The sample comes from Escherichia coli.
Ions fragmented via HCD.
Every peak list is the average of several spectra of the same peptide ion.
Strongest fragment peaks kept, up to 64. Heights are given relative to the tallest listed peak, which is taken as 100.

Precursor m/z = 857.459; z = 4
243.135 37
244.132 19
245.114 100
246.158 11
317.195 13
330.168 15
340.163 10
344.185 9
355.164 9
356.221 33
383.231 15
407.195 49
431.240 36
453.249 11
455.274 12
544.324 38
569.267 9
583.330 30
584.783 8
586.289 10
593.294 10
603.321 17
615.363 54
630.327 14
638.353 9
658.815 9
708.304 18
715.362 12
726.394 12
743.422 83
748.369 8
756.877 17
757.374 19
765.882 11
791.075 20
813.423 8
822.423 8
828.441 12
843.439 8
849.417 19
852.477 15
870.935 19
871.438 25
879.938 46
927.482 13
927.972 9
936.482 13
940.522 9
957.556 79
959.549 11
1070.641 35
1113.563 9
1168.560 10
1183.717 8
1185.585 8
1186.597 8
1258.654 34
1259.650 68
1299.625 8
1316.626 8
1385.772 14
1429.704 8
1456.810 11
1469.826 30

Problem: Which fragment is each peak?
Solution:
  246.16 y2 +AR
  317.20 y3 +A
  431.24 y4 +N
  544.32 y5 +L
  615.36 y6 +A
  743.42 y7 +Q
  957.56 y9 +TL
  1070.64 y10 +L
  1183.72 y11 +L
  1385.77 y13 +SD
  1456.81 y14 +A
  586.29 b5
  1185.59 b10
  593.29 b10++
  1316.63 b11 +M
  658.82 b11++
  1429.70 b12 +L
  715.36 b12++
  765.88 b13++ +T
  822.42 b14++ +L
  879.94 b15++ +D
  936.48 b16++ +I
  726.39 y7-NH3
  940.52 y9-NH3
  569.27 b5-NH3
  1168.56 b10-NH3
  584.78 b10-NH3++
  756.88 b13-H2O++
  757.37 b13-NH3++
  813.42 b14-H2O++
  870.94 b15-H2O++
  927.48 b16-H2O++
  927.97 b16-NH3++
  1113.56 b20-H2O++
  330.17 internal TLD
  871.44 b15-H2O++ isotope
  1186.60 b10 isotope

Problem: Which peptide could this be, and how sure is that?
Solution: QSEQLKLDNEMLTLDIVASDLLTLQALNAAR (99%)

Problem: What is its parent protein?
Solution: Multiphosphoryl transfer protein (fruB, P69811), residues 144 to 174.

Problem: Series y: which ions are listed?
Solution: y2, y3, y4, y5, y6, y7, y9, y10, y11, y13 and y14.

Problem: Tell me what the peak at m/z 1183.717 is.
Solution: mz=1183.717; ion=y11; description=the last 11 residues (LLTLQALNAAR), charge 1+

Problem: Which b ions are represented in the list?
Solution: b5, b10, b11, b12, b13, b14, b15 and b16.